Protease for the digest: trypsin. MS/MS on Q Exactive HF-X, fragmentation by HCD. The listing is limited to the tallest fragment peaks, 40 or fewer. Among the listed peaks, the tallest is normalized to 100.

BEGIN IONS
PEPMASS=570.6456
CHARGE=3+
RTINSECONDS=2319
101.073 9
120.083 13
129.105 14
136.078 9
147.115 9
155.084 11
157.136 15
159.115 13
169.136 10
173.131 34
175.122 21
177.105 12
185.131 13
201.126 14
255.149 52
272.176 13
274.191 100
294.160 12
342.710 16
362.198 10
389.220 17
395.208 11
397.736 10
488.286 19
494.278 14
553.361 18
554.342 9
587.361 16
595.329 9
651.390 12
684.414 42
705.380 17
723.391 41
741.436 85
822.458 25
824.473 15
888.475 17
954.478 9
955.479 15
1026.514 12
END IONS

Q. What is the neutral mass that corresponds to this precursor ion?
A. M = (m/z − 1.00728) × 3 = 1708.915 Da.

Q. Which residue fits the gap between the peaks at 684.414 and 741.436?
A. The separation is 57.022, consistent with glycine (G) at residue mass 57.021.

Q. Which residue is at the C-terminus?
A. R = arginine.

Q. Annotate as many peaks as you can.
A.
y1 +R	175.122
y2 +V	274.191
y3 +D	389.220
y4 +V	488.286
y5 +V	587.361
y6 +P	684.414
y6(2+)	342.710
y7 +G	741.436
y8 +M[Oxidation]	888.475
b2 +TV	201.126
b4 +GH	395.208
b5 +V	494.278
b6 +T	595.329
b7 +Q	723.391
b7(2+)	362.198
b8 +V	822.458
b10 +M[Oxidation]G	1026.514
y8-CH4SO	824.473
b7-H2O	705.380
a2	173.131
internal-GP	155.084
internal-VGH	294.160
immonium Q	101.073

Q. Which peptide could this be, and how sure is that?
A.
1. TVGHVTQVM[Oxidation]GPVVDVR (0.99)

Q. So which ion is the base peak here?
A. Assignment for m/z 274.191: y2, i.e. the last 2 residues (VR), charge 1+.